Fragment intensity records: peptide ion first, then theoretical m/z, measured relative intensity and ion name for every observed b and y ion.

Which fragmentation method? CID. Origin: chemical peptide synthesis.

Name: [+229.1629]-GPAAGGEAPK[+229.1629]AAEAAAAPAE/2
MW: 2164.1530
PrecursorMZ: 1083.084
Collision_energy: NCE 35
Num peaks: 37
455.282 2 b_3
526.319 3 b_4
583.340 1 b_5
640.362 2 b_6
647.880 2 b_10(2+)
663.367 1 y_12(2+)
683.398 3 b_11(2+)
698.885 1 y_13(2+)
718.917 5 b_12(2+)
769.404 6 b_7
783.438 15 b_13(2+)
800.378 4 y_9
818.957 14 b_14(2+)
820.428 2 y_16(2+)
840.441 10 b_8
854.475 34 b_15(2+)
855.947 2 y_17(2+)
871.416 1 y_10
889.994 82 b_16(2+)
891.465 6 y_18(2+)
925.512 100 b_17(2+)
937.494 8 b_9
939.992 6 y_19(2+)
974.039 32 b_18(2+)
1009.557 48 b_19(2+)
1228.673 6 y_11
1294.752 2 b_10
1325.726 5 y_12
1365.789 2 b_11
1396.763 3 y_13
1436.826 1 b_12
1565.869 2 b_13
1636.906 2 b_14
1707.943 2 b_15
1710.886 1 y_17
1778.980 1 b_16
1850.017 3 b_17

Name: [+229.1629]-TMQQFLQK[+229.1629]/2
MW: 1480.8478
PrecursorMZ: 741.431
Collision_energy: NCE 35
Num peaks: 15
331.218 18 b_1
376.276 100 y_1
462.258 18 b_2
504.334 29 y_2
576.326 7 y_7(2+)
590.317 29 b_3
617.418 36 y_3
718.376 64 b_4
764.487 31 y_4
865.444 31 b_5
892.545 20 y_5
978.528 31 b_6
1020.604 20 y_6
1106.587 62 b_7
1151.644 20 y_7

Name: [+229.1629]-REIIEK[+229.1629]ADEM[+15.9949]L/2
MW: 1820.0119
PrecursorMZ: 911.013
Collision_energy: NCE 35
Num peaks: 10
386.271 1 b_1
614.395 3 b_6(2+)
628.398 1 b_3
649.913 4 b_7(2+)
707.427 100 b_8(2+)
741.482 2 b_4
771.948 12 b_9(2+)
845.466 5 b_10(2+)
870.525 18 b_5
951.502 3 y_6

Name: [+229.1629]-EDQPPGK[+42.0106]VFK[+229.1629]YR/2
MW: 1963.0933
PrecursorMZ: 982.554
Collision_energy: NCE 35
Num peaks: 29
338.182 2 y_2
359.213 10 b_1
474.240 100 b_2
584.856 4 y_7(2+)
602.298 46 b_3
633.382 10 y_8(2+)
635.337 4 b_9(2+)
681.908 38 y_9(2+)
695.440 8 y_3
699.351 8 b_4
745.938 32 y_10(2+)
796.404 3 b_5
803.451 15 y_11(2+)
813.966 4 b_10(2+)
842.509 16 y_4
853.425 3 b_6
895.498 16 b_11(2+)
941.577 19 y_5
1023.531 5 b_7
1111.682 4 y_6
1122.599 5 b_8
1168.704 5 y_7
1265.757 26 y_8
1269.668 2 b_9
1362.810 67 y_9
1490.868 38 y_10
1605.895 6 y_11
1626.926 1 b_10
1789.989 6 b_11

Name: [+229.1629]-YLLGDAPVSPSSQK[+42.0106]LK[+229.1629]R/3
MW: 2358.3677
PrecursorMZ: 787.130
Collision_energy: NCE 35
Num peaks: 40
323.234 1 y_3(2+)
393.234 37 b_1
408.287 2 y_4(2+)
472.316 8 y_5(2+)
506.318 50 b_2
515.832 9 y_6(2+)
532.377 6 y_2
559.348 4 y_7(2+)
607.875 55 y_8(2+)
619.402 40 b_3
645.461 9 y_3
651.391 48 y_9(2+)
676.423 17 b_4
700.925 12 y_10(2+)
749.451 100 y_11(2+)
791.450 63 b_5
815.566 9 y_4
842.483 12 y_13(2+)
857.964 5 b_14(2+)
862.487 69 b_6
870.994 65 y_14(2+)
914.506 3 b_15(2+)
927.536 58 y_15(2+)
943.625 11 y_5
959.540 4 b_7
984.078 53 y_16(2+)
1030.657 9 y_6
1058.608 17 b_8
1093.135 28 b_16(2+)
1117.689 8 y_7
1145.640 15 b_9
1214.742 42 y_8
1242.693 1 b_10
1301.774 16 y_9
1329.725 1 b_11
1400.842 4 y_10
1416.757 9 b_12
1497.895 6 y_11
1568.932 2 y_12
1740.981 1 y_14

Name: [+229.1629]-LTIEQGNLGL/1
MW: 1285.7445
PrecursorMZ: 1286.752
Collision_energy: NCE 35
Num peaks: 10
444.302 9 b_2
557.386 15 b_3
686.429 37 b_4
814.487 34 b_5
843.457 1 y_8
871.509 18 b_6
944.505 2 y_9
985.552 71 b_7
1098.636 100 b_8
1155.657 46 b_9

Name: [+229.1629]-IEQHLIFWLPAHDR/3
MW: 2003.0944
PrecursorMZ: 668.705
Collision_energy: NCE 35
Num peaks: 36
290.146 1 y_2
298.151 2 y_5(2+)
343.254 8 b_1
354.693 1 y_6(2+)
369.211 58 b_4(2+)
425.753 86 b_5(2+)
427.205 4 y_3
447.733 2 y_7(2+)
472.297 9 b_2
482.295 65 b_6(2+)
498.242 9 y_4
521.267 5 y_8(2+)
555.829 85 b_7(2+)
577.809 6 y_9(2+)
595.295 100 y_5
600.355 24 b_3
634.351 23 y_10(2+)
648.869 43 b_8(2+)
702.880 3 y_11(2+)
705.411 59 b_9(2+)
708.379 24 y_6
737.414 19 b_4
753.937 2 b_10(2+)
766.910 12 y_12(2+)
789.456 8 b_11(2+)
831.431 10 y_13(2+)
850.498 7 b_5
857.985 5 b_12(2+)
894.458 32 y_7
915.499 16 b_13(2+)
963.582 7 b_6
1041.526 38 y_8
1110.651 2 b_7
1154.611 16 y_9
1267.695 1 y_10
1409.814 1 b_9

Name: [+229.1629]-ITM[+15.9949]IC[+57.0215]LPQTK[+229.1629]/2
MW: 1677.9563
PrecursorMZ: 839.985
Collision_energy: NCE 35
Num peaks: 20
343.254 22 b_1
376.276 20 y_1
444.302 10 b_2
477.323 14 y_2
591.337 18 b_3
605.382 5 y_3
618.338 2 y_8(2+)
668.862 2 y_9(2+)
702.435 100 y_4
704.421 19 b_4
815.519 23 y_5
864.452 15 b_5
975.549 29 y_6
977.536 52 b_6
1074.589 1 b_7
1088.634 14 y_7
1202.647 6 b_8
1235.669 5 y_8
1303.695 11 b_9
1336.717 24 y_9

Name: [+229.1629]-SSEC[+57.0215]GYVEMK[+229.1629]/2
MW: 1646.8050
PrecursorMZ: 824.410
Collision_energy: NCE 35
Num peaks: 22
317.202 13 b_1
376.276 64 y_1
404.234 17 b_2
478.260 1 y_6(2+)
507.316 72 y_2
533.277 39 b_3
558.275 2 y_7(2+)
622.796 6 y_8(2+)
636.359 100 y_3
666.312 9 y_9(2+)
693.307 29 b_4
735.427 48 y_4
750.329 34 b_5
898.491 16 y_5
913.392 61 b_6
955.512 33 y_6
1012.461 68 b_7
1115.543 56 y_7
1141.503 65 b_8
1244.585 19 y_8
1272.544 29 b_9
1331.617 26 y_9

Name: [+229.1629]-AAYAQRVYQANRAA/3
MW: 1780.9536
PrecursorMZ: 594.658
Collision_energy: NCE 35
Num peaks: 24
251.640 5 y_5(2+)
301.207 13 b_1
317.193 5 y_3
372.244 18 b_2
397.201 5 y_7(2+)
431.236 23 y_4
445.756 59 b_6(2+)
495.290 23 b_7(2+)
502.273 41 y_5
524.786 10 y_9(2+)
535.308 74 b_3
576.822 51 b_8(2+)
606.345 41 b_4
624.334 10 y_11(2+)
630.332 33 y_6
640.851 69 b_9(2+)
676.370 64 b_10(2+)
705.865 33 y_12(2+)
733.391 74 b_11(2+)
734.403 23 b_5
741.384 100 y_13(2+)
793.395 72 y_7
811.442 10 b_12(2+)
892.464 51 y_8

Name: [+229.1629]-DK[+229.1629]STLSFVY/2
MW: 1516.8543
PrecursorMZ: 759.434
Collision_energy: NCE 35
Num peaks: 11
345.197 5 b_1
445.771 5 b_4(2+)
502.313 12 b_5(2+)
545.829 37 b_6(2+)
619.363 74 b_7(2+)
668.897 100 b_8(2+)
890.535 1 b_4
1003.619 3 b_5
1090.651 3 b_6
1173.672 6 y_8
1237.719 2 b_7